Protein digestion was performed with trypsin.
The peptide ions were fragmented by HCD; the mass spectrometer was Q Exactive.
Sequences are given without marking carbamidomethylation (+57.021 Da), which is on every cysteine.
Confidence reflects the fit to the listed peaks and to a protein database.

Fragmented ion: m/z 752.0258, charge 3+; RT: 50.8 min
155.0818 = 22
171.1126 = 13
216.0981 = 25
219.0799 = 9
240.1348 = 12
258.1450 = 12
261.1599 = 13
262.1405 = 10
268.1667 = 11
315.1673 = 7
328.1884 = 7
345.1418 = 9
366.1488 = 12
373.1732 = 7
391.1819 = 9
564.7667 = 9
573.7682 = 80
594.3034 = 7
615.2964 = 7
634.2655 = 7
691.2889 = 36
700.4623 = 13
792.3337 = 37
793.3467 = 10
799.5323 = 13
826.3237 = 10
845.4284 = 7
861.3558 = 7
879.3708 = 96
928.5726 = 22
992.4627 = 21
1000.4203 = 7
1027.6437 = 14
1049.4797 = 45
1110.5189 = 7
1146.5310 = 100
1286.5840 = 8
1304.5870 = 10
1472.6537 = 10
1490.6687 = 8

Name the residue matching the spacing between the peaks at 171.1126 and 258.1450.
The gap comes to 87.0324. The residue that fits is serine (S), residue mass 87.0320.

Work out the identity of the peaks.
ion	m/z
int PG	155.0818
b2	171.1126
b3-H2O	240.1348
b3	258.1450
int FL	261.1599
y2	262.1405
int PGL	268.1667
int LVD	328.1884
int DAGT	345.1418
y3-H2O	373.1732
y3	391.1819
y11-H2O++	564.7667
y11++	573.7682
y5	634.2655
y6	691.2889
y7	792.3337
y8-H2O	861.3558
y8	879.3708
y9	992.4627
y10	1049.4797
y11	1146.5310
y13-H2O	1286.5840
y13	1304.5870
y15-H2O	1472.6537
y15	1490.6687

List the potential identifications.
GISM[Oxidation]FLVDAGTPGLSTGNEEDK (very strong, 99%)

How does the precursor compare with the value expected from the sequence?
Using the theoretical m/z of 752.0230, one obtains an error of +3.8 ppm.

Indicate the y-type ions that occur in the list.
y2, y3, y5, y6, y7, y8, y9, y10, y11, y13 and y15.

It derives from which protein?
Acyl-CoA dehydrogenase, C-terminal domain protein (ANACAC_01346, B0MCQ4, Anaerostipes caccae), residues 178 to 199.

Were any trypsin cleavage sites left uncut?
Missed sites: 0.